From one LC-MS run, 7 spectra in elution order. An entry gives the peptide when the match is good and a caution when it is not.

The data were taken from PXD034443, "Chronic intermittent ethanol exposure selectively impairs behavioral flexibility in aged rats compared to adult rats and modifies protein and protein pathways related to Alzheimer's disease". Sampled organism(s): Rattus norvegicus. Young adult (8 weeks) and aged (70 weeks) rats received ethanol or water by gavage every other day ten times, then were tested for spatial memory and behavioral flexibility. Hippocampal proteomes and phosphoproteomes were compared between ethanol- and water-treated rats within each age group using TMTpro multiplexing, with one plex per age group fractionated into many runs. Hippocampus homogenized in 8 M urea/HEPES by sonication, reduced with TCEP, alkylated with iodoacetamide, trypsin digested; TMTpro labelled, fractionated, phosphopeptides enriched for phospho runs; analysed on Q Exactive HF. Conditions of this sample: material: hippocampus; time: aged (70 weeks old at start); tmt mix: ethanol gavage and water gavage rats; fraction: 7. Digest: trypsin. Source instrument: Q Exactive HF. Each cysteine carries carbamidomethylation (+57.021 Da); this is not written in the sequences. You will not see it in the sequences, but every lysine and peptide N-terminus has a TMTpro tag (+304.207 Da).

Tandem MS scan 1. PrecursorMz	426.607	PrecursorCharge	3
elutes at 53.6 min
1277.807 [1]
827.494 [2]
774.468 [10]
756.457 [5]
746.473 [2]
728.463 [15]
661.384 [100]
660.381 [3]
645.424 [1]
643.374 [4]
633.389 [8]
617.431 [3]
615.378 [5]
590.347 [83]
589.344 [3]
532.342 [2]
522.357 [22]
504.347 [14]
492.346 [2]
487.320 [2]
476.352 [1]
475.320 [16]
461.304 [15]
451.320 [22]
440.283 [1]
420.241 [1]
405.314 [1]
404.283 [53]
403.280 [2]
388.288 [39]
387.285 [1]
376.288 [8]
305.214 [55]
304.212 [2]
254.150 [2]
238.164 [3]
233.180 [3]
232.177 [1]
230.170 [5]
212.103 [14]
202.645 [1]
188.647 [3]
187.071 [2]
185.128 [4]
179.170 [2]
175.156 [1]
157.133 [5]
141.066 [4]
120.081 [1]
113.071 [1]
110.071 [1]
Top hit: VAPSPAK, 0.15; or VAPSAPK, 0.10; or SPPGLAK, 0.10
Fragment ions under the best match: {"451.32": "y1", "522.36": "y2", "404.28": "b1", "475.32": "b2", "756.46": "b5", "827.49": "b6", "504.35": "y2-H2O", "376.29": "a1", "728.46": "a5", "1277.81": "prec", "305.21": "intact tag"}

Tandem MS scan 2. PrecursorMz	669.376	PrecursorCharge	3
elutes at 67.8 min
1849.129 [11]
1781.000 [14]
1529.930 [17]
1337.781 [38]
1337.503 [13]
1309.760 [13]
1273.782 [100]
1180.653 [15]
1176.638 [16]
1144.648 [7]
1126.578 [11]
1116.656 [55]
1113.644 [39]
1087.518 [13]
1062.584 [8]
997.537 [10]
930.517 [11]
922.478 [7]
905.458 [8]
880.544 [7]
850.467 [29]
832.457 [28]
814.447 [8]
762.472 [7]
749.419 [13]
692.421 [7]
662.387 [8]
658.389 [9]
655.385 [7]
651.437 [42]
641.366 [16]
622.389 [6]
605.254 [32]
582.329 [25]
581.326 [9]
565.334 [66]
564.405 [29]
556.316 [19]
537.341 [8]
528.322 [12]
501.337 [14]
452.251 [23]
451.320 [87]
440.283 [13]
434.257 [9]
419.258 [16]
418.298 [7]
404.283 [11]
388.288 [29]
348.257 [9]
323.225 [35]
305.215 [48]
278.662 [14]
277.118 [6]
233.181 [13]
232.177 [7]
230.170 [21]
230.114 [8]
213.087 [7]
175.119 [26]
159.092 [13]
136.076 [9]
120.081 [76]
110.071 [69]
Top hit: not identified

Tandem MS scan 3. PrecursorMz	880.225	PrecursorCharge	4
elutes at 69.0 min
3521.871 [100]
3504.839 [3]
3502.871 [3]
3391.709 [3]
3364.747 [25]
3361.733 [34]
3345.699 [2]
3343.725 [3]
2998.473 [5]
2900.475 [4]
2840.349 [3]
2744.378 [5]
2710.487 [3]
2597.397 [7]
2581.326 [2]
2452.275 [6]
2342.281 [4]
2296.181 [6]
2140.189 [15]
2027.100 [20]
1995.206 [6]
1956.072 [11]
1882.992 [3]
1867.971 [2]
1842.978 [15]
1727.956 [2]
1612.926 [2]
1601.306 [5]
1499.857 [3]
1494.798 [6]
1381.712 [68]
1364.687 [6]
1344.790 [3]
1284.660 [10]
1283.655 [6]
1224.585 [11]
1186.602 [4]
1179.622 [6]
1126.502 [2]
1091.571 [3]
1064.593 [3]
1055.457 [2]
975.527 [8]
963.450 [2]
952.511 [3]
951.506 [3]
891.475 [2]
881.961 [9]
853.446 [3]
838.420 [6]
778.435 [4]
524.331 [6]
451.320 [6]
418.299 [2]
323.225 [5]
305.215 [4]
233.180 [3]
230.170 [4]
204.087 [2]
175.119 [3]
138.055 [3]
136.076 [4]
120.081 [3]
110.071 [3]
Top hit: unidentified

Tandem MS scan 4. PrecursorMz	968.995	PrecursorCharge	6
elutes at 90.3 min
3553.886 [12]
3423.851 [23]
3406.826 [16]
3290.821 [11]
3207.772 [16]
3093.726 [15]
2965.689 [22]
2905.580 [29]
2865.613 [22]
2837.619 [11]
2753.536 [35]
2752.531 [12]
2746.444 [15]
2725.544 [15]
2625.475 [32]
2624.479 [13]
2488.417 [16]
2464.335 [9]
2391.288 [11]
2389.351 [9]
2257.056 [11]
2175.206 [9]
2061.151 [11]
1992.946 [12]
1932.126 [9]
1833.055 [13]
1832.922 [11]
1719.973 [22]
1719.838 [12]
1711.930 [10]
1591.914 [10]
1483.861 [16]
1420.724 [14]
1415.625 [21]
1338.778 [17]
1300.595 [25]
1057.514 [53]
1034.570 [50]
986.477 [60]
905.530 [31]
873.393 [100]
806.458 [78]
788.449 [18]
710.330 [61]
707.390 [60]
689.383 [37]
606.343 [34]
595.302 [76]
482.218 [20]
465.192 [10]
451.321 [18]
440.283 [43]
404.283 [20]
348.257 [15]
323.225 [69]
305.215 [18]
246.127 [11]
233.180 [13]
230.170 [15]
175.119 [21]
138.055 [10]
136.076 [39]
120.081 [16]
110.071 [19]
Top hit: no peptide assigned

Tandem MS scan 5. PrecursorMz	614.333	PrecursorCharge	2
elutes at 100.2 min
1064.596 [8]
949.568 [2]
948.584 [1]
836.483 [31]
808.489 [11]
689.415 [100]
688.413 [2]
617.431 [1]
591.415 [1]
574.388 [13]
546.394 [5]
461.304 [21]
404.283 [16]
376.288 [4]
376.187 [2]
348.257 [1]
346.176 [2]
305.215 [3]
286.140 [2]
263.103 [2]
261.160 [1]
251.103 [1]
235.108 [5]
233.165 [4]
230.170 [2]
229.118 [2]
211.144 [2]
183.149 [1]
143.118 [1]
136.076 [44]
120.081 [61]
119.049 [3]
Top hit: no peptide assigned

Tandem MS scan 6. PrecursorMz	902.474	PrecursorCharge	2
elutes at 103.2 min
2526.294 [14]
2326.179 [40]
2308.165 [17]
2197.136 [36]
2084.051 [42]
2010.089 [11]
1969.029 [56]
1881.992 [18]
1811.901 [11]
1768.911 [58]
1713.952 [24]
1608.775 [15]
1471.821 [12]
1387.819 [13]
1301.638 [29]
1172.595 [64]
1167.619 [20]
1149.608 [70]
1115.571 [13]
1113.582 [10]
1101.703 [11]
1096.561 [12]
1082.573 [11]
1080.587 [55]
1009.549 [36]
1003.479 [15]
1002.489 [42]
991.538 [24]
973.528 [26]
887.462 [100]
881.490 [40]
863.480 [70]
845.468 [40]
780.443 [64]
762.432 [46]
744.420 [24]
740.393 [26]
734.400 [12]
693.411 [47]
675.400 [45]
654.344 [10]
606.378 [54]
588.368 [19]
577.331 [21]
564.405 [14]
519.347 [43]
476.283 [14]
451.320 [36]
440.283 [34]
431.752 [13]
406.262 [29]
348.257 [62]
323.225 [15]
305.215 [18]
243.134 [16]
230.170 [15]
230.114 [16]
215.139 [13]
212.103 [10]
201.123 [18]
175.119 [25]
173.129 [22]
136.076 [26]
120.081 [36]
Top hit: unknown

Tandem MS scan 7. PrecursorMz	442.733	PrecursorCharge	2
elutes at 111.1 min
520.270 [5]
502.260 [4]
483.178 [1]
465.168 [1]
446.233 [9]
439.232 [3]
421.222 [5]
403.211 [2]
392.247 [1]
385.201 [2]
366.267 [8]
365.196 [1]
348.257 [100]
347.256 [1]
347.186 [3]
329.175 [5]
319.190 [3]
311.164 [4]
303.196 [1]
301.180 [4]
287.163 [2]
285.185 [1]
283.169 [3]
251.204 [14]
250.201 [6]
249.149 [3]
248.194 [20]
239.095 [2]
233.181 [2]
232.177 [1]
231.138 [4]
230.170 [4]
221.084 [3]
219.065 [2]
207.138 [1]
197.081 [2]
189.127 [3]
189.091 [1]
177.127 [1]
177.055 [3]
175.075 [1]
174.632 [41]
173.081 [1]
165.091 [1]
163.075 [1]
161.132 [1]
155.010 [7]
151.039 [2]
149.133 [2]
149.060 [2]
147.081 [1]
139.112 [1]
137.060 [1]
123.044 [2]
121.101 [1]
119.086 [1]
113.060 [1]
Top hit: not identified